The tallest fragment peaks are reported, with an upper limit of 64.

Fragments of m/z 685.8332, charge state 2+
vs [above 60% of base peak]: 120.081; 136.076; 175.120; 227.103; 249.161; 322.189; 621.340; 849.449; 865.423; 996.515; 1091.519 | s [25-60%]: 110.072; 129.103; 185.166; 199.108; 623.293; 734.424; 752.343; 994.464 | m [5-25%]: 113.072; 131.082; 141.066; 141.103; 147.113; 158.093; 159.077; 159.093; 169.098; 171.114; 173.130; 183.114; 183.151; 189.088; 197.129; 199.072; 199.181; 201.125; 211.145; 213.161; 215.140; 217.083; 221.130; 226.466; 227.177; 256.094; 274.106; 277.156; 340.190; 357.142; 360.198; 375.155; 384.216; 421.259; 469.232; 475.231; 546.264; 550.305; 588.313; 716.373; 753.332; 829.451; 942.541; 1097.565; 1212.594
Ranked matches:
#1 GTDTFDIAEFVR [secure]
Molecular formula: C61H91N15O21 | Mass error: +0.3 ppm | Explained intensity: 35% | Backbone bonds with an ion: 9 of 11 | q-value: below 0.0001 | Neutral mass: 1369.652 Da
Explained peaks: 120.08 imm(F), 131.08 a2, 141.07 b2-H2O, 158.09 y1-NH3, 159.08 b2, 175.12 y1, 256.09 b3-H2O, 274.11 b3, 357.14 b4-H2O, 375.16 b4, 421.26 y3, 550.31 y4, 621.34 y5, 734.42 y6, 849.45 y7, 996.52 y8, 1097.57 y9, 1212.59 y10

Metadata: Digestion enzyme: trypsin. Fragmentation was done with HCD.